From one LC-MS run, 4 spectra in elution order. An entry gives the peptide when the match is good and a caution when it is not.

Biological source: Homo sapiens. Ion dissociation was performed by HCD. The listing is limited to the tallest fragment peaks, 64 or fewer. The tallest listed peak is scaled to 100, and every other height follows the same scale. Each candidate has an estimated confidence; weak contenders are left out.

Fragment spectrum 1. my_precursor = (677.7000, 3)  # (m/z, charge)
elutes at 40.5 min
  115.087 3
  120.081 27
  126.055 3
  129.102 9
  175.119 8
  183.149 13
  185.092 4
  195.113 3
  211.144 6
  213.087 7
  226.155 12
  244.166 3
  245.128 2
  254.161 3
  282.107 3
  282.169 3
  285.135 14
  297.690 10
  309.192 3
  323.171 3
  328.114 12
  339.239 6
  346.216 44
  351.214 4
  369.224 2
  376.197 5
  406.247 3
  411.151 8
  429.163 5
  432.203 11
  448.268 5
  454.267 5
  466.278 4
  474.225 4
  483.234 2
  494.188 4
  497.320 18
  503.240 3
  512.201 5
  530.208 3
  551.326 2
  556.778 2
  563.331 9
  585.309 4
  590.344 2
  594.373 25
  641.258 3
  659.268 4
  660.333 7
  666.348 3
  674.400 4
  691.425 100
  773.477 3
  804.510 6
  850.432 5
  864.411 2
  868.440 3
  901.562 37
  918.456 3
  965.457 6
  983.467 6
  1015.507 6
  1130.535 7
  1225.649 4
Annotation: 244.166 -> y2 +PK; 497.320 -> y4 +PR; 594.373 -> y5 +P; 297.690 -> y5 2+; 691.425 -> y6 +P; 346.216 -> y6 2+; 804.510 -> y7 +L; 901.562 -> y8 +P; 213.087 -> b2 +DP; 454.267 -> b4 +KL; 666.348 -> b6 +PD; 983.467 -> b9 +DTT; 1130.535 -> b10 +F; 129.102 -> y1-H2O; 226.155 -> y2-H2O; 674.400 -> y6-NH3; 323.171 -> b3-H2O; 864.411 -> b8-H2O; 965.457 -> b9-H2O; 483.234 -> b9-H2O 2+; 185.092 -> a2; 183.149 -> LP-CO internal; 195.113 -> PP internal; 211.144 -> LP internal; 245.128 -> FP internal; 254.161 -> PR internal; 328.114 -> PDD internal; 339.239 -> PKL internal; 351.214 -> PPR internal; 429.163 -> PDDT internal; 448.268 -> PPPR internal; 530.208 -> PDDTT internal; 120.081 -> Imm-F
Assignment: DPKLPDDTTFPLPPPRPK, probability 99%
Theoretical neutral mass: 2030.0837 Da | Bonds covered: 10 of 17 | Observed mass: 2030.078 Da

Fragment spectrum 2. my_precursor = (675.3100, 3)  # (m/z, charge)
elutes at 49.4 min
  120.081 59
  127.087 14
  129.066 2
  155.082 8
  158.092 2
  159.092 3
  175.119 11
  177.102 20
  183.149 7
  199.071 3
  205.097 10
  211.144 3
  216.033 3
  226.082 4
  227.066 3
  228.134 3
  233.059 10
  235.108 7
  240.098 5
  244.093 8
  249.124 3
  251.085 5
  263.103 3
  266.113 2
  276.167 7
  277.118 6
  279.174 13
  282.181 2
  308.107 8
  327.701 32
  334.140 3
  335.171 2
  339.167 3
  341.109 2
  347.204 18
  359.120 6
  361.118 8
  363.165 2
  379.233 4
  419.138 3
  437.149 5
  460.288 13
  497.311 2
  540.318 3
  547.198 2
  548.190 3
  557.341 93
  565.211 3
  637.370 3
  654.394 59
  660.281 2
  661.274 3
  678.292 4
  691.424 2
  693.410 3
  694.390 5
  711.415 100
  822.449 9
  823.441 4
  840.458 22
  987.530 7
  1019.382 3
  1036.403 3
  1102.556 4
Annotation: 175.119 -> y1 +R; 276.167 -> y2 +T; 347.204 -> y3 +A; 460.288 -> y4 +L; 557.341 -> y5 +P; 279.174 -> y5 2+; 654.394 -> y6 +P; 327.701 -> y6 2+; 711.415 -> y7 +G; 840.458 -> y8 +E; 987.530 -> y9 +F; 1102.556 -> y10 +D; 308.107 -> b2 +FC(cam); 437.149 -> b3 +E; 565.211 -> b4 +Q; 678.292 -> b5 +L; 1036.403 -> b8 +NED; 158.092 -> y1-NH3; 540.318 -> y5-NH3; 637.370 -> y6-NH3; 693.410 -> y7-H2O; 694.390 -> y7-NH3; 822.449 -> y8-H2O; 419.138 -> b3-H2O; 547.198 -> b4-H2O; 660.281 -> b5-H2O; 1019.382 -> b8-NH3; 127.087 -> GP-CO internal; 155.082 -> GP internal; 183.149 -> PL-CO internal; 211.144 -> PL internal; 226.082 -> NE-H2O internal; 228.134 -> LN internal; 235.108 -> DF-CO internal; 244.093 -> NE internal; 249.124 -> FE-CO internal; 263.103 -> DF internal; 277.118 -> FE internal; 282.181 -> PLA internal; 334.140 -> FEG internal; 341.109 -> NED-H2O internal; 359.120 -> NED internal; 379.233 -> PPLA internal; 120.081 -> Imm-F
Assignment: FC(cam)EQLNEDFEGPPLATR picked at isotope +1, probability 85%; FC(cam)EQLN(deam)EDFEGPPLATR, probability 5%
A deamidated peptide is hard to tell from a heavier isotope of the unmodified one.
Theoretical neutral mass: 2021.9153 Da | Bonds covered: 14 of 16 | Observed mass: 2022.908 Da (M+1 peak)

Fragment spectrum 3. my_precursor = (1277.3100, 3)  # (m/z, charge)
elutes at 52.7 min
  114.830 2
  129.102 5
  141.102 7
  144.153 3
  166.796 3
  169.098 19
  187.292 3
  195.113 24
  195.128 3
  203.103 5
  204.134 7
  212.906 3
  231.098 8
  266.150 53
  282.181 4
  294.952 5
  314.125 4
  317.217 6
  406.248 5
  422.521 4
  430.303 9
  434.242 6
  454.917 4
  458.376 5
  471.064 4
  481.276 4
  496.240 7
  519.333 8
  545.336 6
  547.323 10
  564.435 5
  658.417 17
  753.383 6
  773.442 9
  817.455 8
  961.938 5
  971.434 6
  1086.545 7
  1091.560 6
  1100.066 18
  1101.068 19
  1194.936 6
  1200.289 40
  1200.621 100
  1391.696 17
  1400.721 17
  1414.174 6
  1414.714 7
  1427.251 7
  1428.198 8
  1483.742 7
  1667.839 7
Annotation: 204.134 -> y2 +GK; 317.217 -> y3 +L; 430.303 -> y4 +L; 545.336 -> y5 +D; 658.417 -> y6 +L; 773.442 -> y7 +D; 1400.721 -> y14; 1391.696 -> y27 2+; 1667.839 -> y33 2+; 1200.621 -> y36 3+ +PPA; 231.098 -> b2 +TE; 496.240 -> b5 +PPA; 129.102 -> y1-H2O; 203.103 -> a2; 266.150 -> PPA internal; 282.181 -> PAL internal; 434.242 -> PPAPA internal; 547.323 -> PPAPAL internal
Assignment: TEPPAPALAQ(deam)APSMESRPPAQTSLPASSGLDDLDLLGK, probability 75%; TEPPAPALAQAPSMESRPPAQTSLPASSGLDDLDLLGK picked at isotope +1, probability 10%
A deamidated peptide is hard to tell from a heavier isotope of the unmodified one.
Observed mass: 3828.908 Da

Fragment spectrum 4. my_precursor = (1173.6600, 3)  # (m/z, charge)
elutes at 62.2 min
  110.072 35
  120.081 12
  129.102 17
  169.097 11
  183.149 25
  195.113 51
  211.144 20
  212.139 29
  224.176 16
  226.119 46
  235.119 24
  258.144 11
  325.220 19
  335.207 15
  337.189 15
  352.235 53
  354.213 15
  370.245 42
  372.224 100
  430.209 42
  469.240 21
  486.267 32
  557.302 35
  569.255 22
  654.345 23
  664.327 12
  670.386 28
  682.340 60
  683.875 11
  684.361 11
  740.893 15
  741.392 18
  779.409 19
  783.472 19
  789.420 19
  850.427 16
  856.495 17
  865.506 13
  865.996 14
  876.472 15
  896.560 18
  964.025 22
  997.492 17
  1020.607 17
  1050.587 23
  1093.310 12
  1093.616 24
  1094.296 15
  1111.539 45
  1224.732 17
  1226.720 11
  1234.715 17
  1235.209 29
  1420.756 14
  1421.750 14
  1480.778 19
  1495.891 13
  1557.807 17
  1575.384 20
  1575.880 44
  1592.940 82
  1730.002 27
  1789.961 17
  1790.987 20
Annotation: 372.224 -> y3 +PQK; 486.267 -> y4 +N; 557.302 -> y5 +A; 670.386 -> y6 +L; 783.472 -> y7 +L; 896.560 -> y8 +L; 1224.732 -> y11 +TQV; 1495.891 -> y14 +SAI; 1592.940 -> y15 +P; 1730.002 -> y16 +H; 865.506 -> y16 2+; 1234.715 -> y23 2+; 1575.384 -> y30 2+; 1050.587 -> y30 3+; 370.245 -> b3 +KLQ; 683.875 -> b13 2+; 1480.778 -> b14 +N; 740.893 -> b14 2+; 789.420 -> b15 2+ +P; 964.025 -> b18 2+ +IVH; 129.102 -> y1-H2O; 258.144 -> y2-NH3; 354.213 -> y3-H2O; 469.240 -> y4-NH3; 856.495 -> y16-H2O 2+; 224.176 -> b2-H2O; 352.235 -> b3-H2O; 169.097 -> PA internal; 183.149 -> LP-CO internal; 195.113 -> PP internal; 211.144 -> LP internal; 226.119 -> QP internal; 235.119 -> HP internal; 430.209 -> PAFN internal; 569.255 -> PPSGTE internal; 110.072 -> Imm-H; 120.081 -> Imm-F; 741.392 -> b14 2+ M+1; 1235.209 -> y23 2+ M+1; 1575.880 -> y30 2+ M+1
Assignment: KLQPPSGTELPAFNPIVHPSAITQVLLLANPQK, probability 90%
Theoretical neutral mass: 3517.9661 Da | Bonds covered: 15 of 32 | Observed mass: 3517.958 Da